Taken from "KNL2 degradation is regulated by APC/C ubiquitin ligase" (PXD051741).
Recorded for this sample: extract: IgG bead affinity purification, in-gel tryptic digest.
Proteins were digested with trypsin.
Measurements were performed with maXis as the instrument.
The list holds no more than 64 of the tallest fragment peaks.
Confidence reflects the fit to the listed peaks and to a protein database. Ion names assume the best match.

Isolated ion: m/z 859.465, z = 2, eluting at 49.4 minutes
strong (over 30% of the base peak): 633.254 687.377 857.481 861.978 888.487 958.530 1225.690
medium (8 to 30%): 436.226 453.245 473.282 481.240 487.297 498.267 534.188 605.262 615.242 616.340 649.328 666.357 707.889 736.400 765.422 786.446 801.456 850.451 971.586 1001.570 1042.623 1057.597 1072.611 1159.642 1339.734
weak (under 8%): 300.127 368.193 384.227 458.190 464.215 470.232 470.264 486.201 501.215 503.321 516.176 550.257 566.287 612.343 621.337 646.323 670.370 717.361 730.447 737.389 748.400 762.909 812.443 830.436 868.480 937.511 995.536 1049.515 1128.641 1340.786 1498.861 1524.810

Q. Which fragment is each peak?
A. 470.23 (b5-H2O), 473.28 (y4), 646.32 (b7), 707.89 (y14++), 717.36 (b8), 736.40 (y15++), 801.46 (y7), 812.44 (b9-H2O), 830.44 (b9), 850.45 (precursor-H2O++), 888.49 (y8), 1001.57 (y9), 1072.61 (y10), 1159.64 (y11)

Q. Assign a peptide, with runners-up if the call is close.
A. FVGPSASAISSLQGQLR
Chance of being right: 99%

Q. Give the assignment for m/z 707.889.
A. The peak at m/z 707.889 is the ion y14++, which here means the last 14 residues (PSASAISSLQGQLR), charge 2+.